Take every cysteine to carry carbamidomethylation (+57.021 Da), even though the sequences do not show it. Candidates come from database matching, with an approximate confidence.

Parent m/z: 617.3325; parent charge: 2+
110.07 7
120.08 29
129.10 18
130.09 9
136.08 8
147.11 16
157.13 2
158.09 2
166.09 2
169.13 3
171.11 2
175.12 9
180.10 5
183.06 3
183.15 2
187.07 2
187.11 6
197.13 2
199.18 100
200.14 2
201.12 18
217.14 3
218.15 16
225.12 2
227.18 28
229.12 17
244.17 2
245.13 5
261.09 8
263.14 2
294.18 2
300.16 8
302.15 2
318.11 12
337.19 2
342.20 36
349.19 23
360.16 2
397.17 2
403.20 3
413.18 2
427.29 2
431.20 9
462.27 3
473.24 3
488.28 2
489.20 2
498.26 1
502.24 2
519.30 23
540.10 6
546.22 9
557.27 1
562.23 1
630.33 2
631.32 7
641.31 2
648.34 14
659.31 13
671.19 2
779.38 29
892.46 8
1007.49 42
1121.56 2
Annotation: 147.11 y1, 218.15 y2, 349.19 y3, 462.27 y4, 519.30 y5, 648.34 y6, 779.38 y7, 892.46 y8, 1007.49 y9, 227.18 b2, 342.20 b3, 129.10 y1-18, 130.09 y1-17, 200.14 y2-18, 201.12 y2-17, 630.33 y6-18, 631.32 y6-17, 199.18 a2, 171.11 internal-GL, 187.07 internal-EG, 217.14 internal-IM-28, 229.12 internal-LD, 245.13 internal-IM, 261.09 internal-ME, 300.16 internal-EGL, 302.15 internal-GLM, 318.11 internal-MEG, 360.16 internal-DIM, 431.20 internal-IMEG, 473.24 internal-LDIM, 489.20 internal-DIME
Leading candidate: LLDIMEGLMAK
Confidence: confident, 99%
Precursor error: -0.3 ppm | Matched intensity: 77% | Cleavages seen: 9 of 10 | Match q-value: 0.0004 | Measured neutral mass: 1232.650 Da | Order taken from the database: none

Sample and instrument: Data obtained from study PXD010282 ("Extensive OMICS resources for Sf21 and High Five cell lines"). Organisms in this study: Spodoptera frugiperda and Trichoplusia ni. Experimental condition: strain: Sf21; material: cells; extract: tryptic peptides, high pH reversed-phase prefractionated; method: MaxQuant Andromeda peak list, HCD FTMS. enzyme=trypsin. Multiply charged fragments may be listed at their singly charged m/z, since the data were charge-deconvoluted.